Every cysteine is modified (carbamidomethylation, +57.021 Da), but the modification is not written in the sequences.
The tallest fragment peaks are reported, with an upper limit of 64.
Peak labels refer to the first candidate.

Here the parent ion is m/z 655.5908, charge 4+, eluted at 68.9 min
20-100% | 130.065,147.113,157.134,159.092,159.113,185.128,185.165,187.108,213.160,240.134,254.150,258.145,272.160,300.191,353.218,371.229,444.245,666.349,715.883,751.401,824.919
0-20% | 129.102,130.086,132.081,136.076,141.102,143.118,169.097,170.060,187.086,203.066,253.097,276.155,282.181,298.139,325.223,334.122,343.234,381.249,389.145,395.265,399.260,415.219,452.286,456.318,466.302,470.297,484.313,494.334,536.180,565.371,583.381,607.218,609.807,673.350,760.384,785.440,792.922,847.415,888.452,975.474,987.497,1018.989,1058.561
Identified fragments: {"147.113": "y1", "276.155": "y2", "444.245": "y4", "673.350": "y6", "760.384": "y7", "847.415": "y8", "975.474": "y9", "609.807": "y11 2+", "666.349": "y12 2+", "715.883": "y13 2+", "751.401": "y14 2+", "824.919": "y15 2+", "1018.989": "y18 2+", "185.128": "b2", "272.160": "b3", "371.229": "b4", "484.313": "b5", "583.381": "b6", "785.440": "b8", "129.102": "y1-H2O", "130.086": "y1-NH3", "258.145": "y2-H2O", "792.922": "y15-CH4SO 2+", "254.150": "b3-H2O", "353.218": "b4-H2O", "466.302": "b5-H2O", "565.371": "b6-H2O", "157.134": "a2", "343.234": "a4", "456.318": "a5", "141.102": "PA-CO internal", "159.113": "SV-CO internal", "169.097": "PA internal", "185.165": "VL-CO internal", "187.108": "SV internal", "203.066": "SD internal", "213.160": "VL internal", "282.181": "SVL-H2O internal", "298.139": "PAE internal", "300.191": "SVL internal", "334.122": "WM(+15.99) internal", "389.145": "SDW internal", "399.260": "SVLV internal", "415.219": "LVSD internal", "536.180": "SDWM(+15.99) internal", "159.092": "imm W"}
Proposed sequence: LASVLVSDWM(+15.99)AVIRSQSSTQPAEK
Match confidence: 0.99
Modifications: oxidation on M10
Error: -1.3 ppm
Intensity explained: 82%
Cleavages seen: 18 of 23
From protein: Serine/threonine-protein phosphatase 1 regulatory subunit 10 (PPP1R10, Q96QC0)
Organism: Homo sapiens
Precursor neutral mass: 2618.334 Da
Stretches of unproven order: L1-A2, S7-D8, R14-S15, T19-Q20, P21-A22

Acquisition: The biological material was derived from Homo sapiens. Sample conditions: material: cells; method: Q Exactive LC-MS/MS. Fragmentation type: HCD.